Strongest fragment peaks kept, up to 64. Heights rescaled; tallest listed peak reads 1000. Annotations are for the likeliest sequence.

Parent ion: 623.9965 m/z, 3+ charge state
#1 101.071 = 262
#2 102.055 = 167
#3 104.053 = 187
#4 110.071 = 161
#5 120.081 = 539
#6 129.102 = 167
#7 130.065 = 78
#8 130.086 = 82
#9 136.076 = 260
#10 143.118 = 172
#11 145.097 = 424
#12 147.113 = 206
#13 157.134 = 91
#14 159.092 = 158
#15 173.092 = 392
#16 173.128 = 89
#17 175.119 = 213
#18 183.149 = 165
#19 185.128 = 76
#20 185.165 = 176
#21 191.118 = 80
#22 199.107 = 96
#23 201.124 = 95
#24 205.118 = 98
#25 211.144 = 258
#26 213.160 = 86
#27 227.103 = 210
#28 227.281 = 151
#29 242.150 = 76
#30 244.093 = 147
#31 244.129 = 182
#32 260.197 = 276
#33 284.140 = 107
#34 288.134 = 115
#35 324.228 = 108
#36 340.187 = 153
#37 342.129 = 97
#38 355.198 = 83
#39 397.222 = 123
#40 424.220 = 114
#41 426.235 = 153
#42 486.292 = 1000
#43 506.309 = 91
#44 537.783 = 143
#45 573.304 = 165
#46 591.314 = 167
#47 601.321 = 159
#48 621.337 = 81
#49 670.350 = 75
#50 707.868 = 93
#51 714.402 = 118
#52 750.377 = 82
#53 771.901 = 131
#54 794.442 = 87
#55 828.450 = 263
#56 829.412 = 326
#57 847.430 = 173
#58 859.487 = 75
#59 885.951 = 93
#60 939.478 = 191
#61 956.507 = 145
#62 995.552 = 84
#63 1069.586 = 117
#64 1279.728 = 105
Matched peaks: no assignments
Top hit: none found
Observed mass: 1868.968 Da

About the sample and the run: Proteolysis: trypsin. Ion dissociation was performed by HCD.